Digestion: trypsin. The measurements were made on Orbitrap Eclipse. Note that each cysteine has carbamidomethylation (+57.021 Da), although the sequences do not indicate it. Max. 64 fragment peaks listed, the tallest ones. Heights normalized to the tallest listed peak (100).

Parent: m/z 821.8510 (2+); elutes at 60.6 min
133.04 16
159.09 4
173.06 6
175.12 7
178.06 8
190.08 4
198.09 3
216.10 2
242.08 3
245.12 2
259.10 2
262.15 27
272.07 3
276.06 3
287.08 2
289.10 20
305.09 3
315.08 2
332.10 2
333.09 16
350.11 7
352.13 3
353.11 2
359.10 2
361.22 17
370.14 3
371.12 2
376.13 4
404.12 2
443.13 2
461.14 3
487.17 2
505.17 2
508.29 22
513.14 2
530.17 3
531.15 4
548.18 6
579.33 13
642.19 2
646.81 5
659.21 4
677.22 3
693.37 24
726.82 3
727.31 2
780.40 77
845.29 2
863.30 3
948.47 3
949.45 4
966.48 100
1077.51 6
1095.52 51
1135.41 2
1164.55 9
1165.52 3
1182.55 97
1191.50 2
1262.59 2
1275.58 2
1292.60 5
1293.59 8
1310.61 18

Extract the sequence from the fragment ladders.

A precursor at m/z 821.8510 with charge 2+ means a neutral mass of 1641.687 Da.

For the y series, read from the C-terminus and start from water plus a proton (19.018):
y1 175.12: +156.10 = R
y2 262.15: +87.03 = S
y3 361.22: +99.07 = V
y4 508.29: +147.07 = F
y5 579.33: +71.04 = A
y6 693.37: +114.04 = N
y7 780.40: +87.03 = S
y8 966.48: +186.08 = W
y9 1095.52: +129.04 = E
y10 1182.55: +87.03 = S
y11 1310.61: +128.06 = Q
MH+ - last y ion: 332.08 = an unassigned stretch

b series read N-terminus first; origin at a proton (1.007):
b2 173.06: +172.05 = a gap that could be D + G
b3 333.09: +160.03 = C(+57.02)
b4 461.14: +128.05 = Q
b5 548.18: +87.04 = S
b6 677.22: +129.04 = E
b7 863.30: +186.08 = W
b ion 1135.41: +272.11 = an unassigned stretch

Combined: (172.05 Da)CQSEWSNAFVSR. These steps give only the mass of each gap.

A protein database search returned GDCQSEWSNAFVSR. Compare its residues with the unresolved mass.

- GD: calculated 172.048, observed 172.05
Calculated mass 1641.684 Da; observed 1641.687 Da.

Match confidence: very strong
What each peak is: y(1) +R (175.12), y(2) +S (262.15), y(3) +V (361.22), y(4) +F (508.29), y(5) +A (579.33), y(6) +N (693.37), y(7) +S (780.40), y(8) +W (966.48), y(9) +E (1095.52), y(10) +S (1182.55), y(11) +Q (1310.61), b(2) +GD (173.06), b(3) +C (333.09), b(4) +Q (461.14), b(5) +S (548.18), b(6) +E (677.22), b(7) +W (863.30), b(10) +SNA (1135.41), y(2)-NH3 (245.12), y(8)-H2O (948.47), y(8)-NH3 (949.45), y(9)-H2O (1077.51), y(10)-H2O (1164.55), y(10)-NH3 (1165.52), y(11)-H2O (1292.60), y(11)-NH3 (1293.59), y(11)-H2O++ (646.81), y(12)-H2O++ (726.82), y(12)-NH3++ (727.31), b(3)-H2O (315.08), b(4)-H2O (443.13), b(5)-H2O (530.17), b(5)-NH3 (531.15), b(6)-H2O (659.21), b(7)-H2O (845.29), a(3) (305.09), internal QS-H2O (198.09), internal QS (216.10), internal DC (276.06), internal CQ (289.10), internal CQS (376.13), internal DCQ (404.12), internal CQSE (505.17), imm. C(cam) (133.04), imm. W (159.09)